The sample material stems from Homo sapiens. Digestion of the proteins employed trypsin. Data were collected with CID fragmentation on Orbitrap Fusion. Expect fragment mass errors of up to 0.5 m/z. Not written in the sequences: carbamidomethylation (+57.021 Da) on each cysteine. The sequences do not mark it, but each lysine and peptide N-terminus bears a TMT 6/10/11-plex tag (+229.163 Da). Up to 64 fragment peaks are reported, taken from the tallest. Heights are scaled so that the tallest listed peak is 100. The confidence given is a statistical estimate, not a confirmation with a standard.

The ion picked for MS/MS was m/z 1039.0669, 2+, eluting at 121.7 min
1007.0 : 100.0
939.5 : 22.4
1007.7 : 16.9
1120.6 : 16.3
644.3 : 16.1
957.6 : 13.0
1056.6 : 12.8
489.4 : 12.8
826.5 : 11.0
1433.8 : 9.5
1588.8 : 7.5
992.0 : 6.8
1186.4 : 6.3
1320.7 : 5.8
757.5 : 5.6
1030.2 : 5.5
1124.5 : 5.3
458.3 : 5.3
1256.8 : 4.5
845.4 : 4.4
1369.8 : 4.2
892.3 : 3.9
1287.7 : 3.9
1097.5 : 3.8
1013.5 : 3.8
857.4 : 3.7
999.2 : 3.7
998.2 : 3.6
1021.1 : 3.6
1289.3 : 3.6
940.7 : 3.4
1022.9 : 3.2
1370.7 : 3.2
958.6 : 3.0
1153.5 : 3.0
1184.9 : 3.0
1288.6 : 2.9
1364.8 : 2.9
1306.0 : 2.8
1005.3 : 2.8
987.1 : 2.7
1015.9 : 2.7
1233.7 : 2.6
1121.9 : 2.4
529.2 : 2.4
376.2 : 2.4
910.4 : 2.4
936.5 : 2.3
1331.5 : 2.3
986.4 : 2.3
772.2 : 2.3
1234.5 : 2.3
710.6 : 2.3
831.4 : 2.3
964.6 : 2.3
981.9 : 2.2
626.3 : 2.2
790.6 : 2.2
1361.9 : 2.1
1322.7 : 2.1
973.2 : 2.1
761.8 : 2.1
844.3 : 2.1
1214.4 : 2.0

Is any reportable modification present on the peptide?
Yes, it bears oxidation on M10.

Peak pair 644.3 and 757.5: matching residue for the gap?
A gap of 113.2 fits leucine or isoleucine (L/I), residue mass 113.1.

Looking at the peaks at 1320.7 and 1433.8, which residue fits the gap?
A residue mass of 113.1, that of leucine or isoleucine (L/I), matches the observed gap of 113.1.

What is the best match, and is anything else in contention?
{"VEADLSLPSM(ox)QGDLK": "99%"}

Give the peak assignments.
y1 376.2, b2 458.3, y2 489.4, b3 529.2, b4-H2O 626.3, b4 644.3, b5 757.5, b6-H2O 826.5, b6 844.3, y6 936.5, b7-H2O 939.5, b7 957.6, b7 iso1 958.6, p-H2O^2+ 1030.2, y8 1120.6, y9 1233.7, y9 iso1 1234.5, y10 1320.7, y11 1433.8, b13 1588.8

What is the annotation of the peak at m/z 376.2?
It is y1 at m/z 376.2: the last residue (K), charge 1+.

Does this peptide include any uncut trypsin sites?
Zero missed sites.

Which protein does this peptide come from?
Protein AHNAK2 (AHNAK2, Q8IVF2), residues 1028 to 1042.

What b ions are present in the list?
b2, b3, b4, b5, b6, b7 and b13.